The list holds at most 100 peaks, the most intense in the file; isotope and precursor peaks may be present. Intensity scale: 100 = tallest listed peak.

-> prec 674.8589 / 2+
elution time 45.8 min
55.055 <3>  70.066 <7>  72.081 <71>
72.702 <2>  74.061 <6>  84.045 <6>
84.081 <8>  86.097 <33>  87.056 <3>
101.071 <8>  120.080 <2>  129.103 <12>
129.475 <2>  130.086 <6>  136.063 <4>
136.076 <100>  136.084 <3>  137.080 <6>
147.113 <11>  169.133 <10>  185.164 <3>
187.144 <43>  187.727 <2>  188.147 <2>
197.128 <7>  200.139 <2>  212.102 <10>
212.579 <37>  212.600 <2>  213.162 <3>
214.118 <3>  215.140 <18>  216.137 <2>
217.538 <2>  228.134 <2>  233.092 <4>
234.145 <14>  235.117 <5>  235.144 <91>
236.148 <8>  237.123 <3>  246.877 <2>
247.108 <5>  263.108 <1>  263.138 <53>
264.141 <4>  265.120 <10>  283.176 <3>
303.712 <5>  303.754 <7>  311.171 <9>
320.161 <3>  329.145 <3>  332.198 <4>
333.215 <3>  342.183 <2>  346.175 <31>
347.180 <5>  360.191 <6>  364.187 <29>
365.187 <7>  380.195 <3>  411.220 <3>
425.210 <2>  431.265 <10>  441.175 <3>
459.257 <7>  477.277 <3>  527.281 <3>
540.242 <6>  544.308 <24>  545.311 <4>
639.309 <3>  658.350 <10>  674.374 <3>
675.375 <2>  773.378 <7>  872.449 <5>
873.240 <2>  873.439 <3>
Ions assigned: 147.11: y1, 234.15: y2, 333.22: y3, 544.31: y5, 658.35: y6, 773.38: y7, 872.45: y8, 263.14: b2, 364.19: b3, 129.10: y1-H2O, 130.09: y1-NH3, 216.14: y2-H2O, 527.28: y5-NH3, 346.18: b3-H2O, 459.26: b4-H2O, 235.14: a2, 187.14: internal-TI-CO, 197.13: internal-TI-H2O, 212.10: internal-NP, 214.12: internal-NV, 215.14: internal-TI, 237.12: internal-YT-CO, 247.11: internal-YT-H2O, 265.12: internal-YT, 311.17: internal-PNV, 329.15: internal-VDN, 441.18: internal-DNPN, 70.07: immonium P, 72.08: immonium V, 74.06: immonium T, 84.08: immonium K-NH3, 86.10: immonium L/I, 87.06: immonium N, 136.08: immonium Y, 137.08: immonium Y M+1, 188.15: internal-TI-CO M+1, 236.15: a2 M+1, 264.14: b2 M+1, 347.18: b3-H2O M+1, 365.19: b3 M+1, 545.31: y5 M+1
Peptide call: VYTIVDNPNVSK
Confidence: confident
Other candidates: none
Theoretical neutral mass: 1347.7034 Da
Precursor error: -0.1 ppm
Intensity explained: 80%
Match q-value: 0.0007
Source protein: Uncharacterized protein (R53137_KAKDMLNK_00438, A0ABM9MQZ7)
Organism: Fructobacillus tropaeoli
Precursor neutral mass: 1347.703 Da

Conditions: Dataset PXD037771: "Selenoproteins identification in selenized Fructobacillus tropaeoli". Sample: Fructobacillus tropaeoli. Cleaved with trypsin. Acquired on Q Exactive HF with HCD.